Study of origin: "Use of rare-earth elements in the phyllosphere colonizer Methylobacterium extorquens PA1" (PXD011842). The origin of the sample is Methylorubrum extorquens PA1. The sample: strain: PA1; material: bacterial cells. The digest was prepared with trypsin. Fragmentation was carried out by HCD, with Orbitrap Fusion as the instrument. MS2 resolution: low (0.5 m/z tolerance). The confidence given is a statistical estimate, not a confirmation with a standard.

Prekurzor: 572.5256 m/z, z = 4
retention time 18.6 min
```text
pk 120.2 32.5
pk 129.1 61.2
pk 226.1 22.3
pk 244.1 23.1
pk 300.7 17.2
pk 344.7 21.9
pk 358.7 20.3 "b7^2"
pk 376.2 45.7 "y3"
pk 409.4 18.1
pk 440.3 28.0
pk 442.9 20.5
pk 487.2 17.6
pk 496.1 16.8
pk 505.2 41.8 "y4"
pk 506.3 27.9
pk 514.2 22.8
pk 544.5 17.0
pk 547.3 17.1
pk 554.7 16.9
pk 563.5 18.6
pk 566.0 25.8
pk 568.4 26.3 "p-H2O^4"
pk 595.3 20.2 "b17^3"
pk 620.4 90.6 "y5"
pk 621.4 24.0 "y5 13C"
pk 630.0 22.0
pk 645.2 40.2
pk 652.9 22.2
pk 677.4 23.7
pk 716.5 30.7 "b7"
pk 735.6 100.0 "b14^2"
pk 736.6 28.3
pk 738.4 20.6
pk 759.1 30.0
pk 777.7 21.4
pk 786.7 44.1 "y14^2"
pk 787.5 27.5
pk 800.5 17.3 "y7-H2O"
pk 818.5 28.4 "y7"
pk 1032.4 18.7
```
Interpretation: TTKDQAAAENPKVDPTDESNR
P(correct): 99%
Other possibilities: -
PTMs: none; Share of listed intensity explained: 42%; Backbone bonds with an ion: 5 of 20; Source protein: DUF3072 domain-containing protein (BK022_06860, A0A1S1PBB4); Observed mass: 2286.073 Da